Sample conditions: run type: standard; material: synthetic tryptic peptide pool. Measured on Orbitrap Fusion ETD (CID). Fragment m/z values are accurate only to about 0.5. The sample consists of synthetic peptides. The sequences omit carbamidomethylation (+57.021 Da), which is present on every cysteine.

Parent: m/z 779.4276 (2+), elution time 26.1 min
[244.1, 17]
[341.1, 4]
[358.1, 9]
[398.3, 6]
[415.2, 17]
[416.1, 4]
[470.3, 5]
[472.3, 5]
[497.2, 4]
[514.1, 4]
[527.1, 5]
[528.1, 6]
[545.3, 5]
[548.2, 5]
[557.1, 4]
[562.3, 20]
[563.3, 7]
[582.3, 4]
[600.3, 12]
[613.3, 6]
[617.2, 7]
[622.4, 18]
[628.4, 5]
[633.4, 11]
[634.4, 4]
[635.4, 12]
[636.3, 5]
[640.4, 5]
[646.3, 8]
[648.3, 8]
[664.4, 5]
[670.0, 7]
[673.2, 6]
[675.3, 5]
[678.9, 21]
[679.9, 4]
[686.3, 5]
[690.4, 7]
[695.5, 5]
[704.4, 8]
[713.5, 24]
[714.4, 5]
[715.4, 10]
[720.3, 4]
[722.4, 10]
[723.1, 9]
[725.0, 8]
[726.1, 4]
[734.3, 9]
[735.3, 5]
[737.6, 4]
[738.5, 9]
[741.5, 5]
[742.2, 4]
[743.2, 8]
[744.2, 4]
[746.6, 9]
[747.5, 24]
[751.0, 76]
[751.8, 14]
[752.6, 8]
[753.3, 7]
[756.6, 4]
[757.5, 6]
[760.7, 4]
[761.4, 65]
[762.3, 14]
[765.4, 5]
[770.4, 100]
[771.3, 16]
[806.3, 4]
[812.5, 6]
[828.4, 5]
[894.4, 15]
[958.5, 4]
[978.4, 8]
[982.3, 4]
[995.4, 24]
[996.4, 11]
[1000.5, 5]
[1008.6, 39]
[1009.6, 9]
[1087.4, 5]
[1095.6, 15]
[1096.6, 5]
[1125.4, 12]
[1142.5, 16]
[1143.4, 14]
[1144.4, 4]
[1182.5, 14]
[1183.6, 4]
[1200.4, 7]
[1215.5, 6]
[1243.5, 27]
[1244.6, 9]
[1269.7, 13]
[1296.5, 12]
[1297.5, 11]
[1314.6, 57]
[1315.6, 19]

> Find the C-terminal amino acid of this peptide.
Lysine, symbol K.

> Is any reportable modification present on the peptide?
No, nothing to report.

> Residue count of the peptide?
It has 15 residues.

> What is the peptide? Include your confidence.
NSSSSSPVVLKEVPK
Estimated confidence: 99%
Close rivals: none in contention

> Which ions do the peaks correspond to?
244.1 [y2], 472.3 [y4], 600.3 [y5], 713.5 [y6], 812.5 [y7], 1008.6 [y9], 1095.6 [y10], 548.2 [y10^2], 1182.5 [y11], 1269.7 [y12], 635.4 [y12^2], 678.9 [y13^2], 722.4 [y14^2], 958.5 [b10], 1215.5 [b12], 1314.6 [b13], 582.3 [y5-H2O], 695.5 [y6-H2O], 358.1 [b4-H2O], 770.4 [prec-H2O^2], 714.4 [y6 M+1], 1009.6 [y9 M+1], 1096.6 [y10 M+1], 1183.6 [y11 M+1], 1315.6 [b13 M+1]